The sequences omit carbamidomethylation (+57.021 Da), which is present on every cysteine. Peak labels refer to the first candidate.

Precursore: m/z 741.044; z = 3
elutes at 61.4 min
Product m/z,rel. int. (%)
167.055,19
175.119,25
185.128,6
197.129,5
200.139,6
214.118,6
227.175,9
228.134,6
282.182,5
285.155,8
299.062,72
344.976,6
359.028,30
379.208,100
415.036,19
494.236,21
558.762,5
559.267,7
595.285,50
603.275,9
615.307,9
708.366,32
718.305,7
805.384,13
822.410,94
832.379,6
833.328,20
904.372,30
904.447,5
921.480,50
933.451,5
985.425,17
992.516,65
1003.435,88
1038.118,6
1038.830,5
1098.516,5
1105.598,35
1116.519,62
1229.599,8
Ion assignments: {"379.208": "y3", "822.410": "y7", "1003.435": "b9", "992.516": "y9", "1116.519": "b10", "595.285": "y5", "921.480": "y8", "1105.598": "y10", "708.366": "y6", "904.372": "b8", "175.119": "y1", "494.236": "y4", "833.328": "b7", "985.425": "b9-H2O", "805.384": "y7-NH3", "227.175": "internal IL", "615.307": "b11 2+", "603.275": "b5", "285.155": "internal AVN", "1229.599": "b11", "718.305": "b6", "559.267": "b10 2+ M+1", "185.128": "internal LA", "214.118": "internal VN", "200.139": "internal NL-CO", "228.134": "internal NL", "904.447": "y8-NH3", "558.762": "b10 2+", "1098.516": "b10-H2O"}
Rank 1: [Gln->pyro-Glu]-QFSKEDDAVILAVNLTDGFR - 99%
Calculated monoisotopic mass: 2220.1063 Da
Share of listed intensity explained: 82%
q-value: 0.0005
Protein: Alkyl hydroperoxide reductase/ Thiol specific antioxidant/ Mal allergen (Cthe_1947, A3DGT6)
Neutral mass: 2220.110 Da
Stretches of unproven order: Q1-E5, G18-F19

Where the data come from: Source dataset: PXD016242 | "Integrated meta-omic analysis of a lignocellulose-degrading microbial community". The digest was prepared with trypsin. Fragmentation was carried out by HCD, with Q Exactive as the instrument.